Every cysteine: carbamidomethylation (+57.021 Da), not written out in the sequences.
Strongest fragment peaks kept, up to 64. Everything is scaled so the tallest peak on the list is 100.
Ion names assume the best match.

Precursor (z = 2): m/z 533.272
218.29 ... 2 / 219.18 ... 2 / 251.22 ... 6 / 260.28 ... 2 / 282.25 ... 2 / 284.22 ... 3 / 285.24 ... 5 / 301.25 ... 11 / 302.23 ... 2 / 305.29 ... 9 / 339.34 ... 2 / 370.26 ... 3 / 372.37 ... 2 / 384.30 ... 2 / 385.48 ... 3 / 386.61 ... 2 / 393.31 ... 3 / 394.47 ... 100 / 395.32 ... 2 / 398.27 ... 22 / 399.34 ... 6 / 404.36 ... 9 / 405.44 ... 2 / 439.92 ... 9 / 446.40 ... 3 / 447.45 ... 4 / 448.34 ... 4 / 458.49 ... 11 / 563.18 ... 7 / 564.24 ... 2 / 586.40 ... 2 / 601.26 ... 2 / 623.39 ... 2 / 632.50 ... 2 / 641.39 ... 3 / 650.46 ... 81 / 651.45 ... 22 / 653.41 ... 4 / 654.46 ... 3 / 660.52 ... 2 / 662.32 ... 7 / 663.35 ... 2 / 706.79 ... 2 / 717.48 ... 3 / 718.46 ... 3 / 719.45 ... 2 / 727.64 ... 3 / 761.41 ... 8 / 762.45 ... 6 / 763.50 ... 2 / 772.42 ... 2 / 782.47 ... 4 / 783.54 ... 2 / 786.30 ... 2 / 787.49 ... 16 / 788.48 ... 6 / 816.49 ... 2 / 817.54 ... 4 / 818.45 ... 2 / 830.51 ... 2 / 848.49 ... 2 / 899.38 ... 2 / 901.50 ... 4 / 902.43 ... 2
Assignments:
y3 +SAK 305.29
y4 +V 404.36
y6 +FV 650.46
y7 +H 787.49
y7²⁺ 394.47
b4 563.18
b5 +V 662.32
b6 +V 761.41
y6-H2O 632.50
b3-H2O 398.27
b8-H2O 901.50
a2 251.22
b3-H2O+i 399.34
y4+i 405.44
b4+i 564.24
y6+i 651.45
b5+i 663.35
y7+i 788.48
b8-H2O+i 902.43
Putative IDs:
* DYHFVVSAK | 99%
Molecular formula: C50H72N12O14
Bond coverage: 5 of 8
Precursor neutral mass: 1064.529 Da

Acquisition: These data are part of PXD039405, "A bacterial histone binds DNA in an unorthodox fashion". Conditions of this sample: organism: Bdellovibrio bacteriovorus; material: cells; extract: sucrose gradient top fraction (soluble cytosolic proteins); method: LTQ Orbitrap Velos, CID, 120 min stepped gradient. Enzyme used for proteolysis: trypsin. Spectra were acquired by CID fragmentation. Fragment tolerance: 0.5 m/z.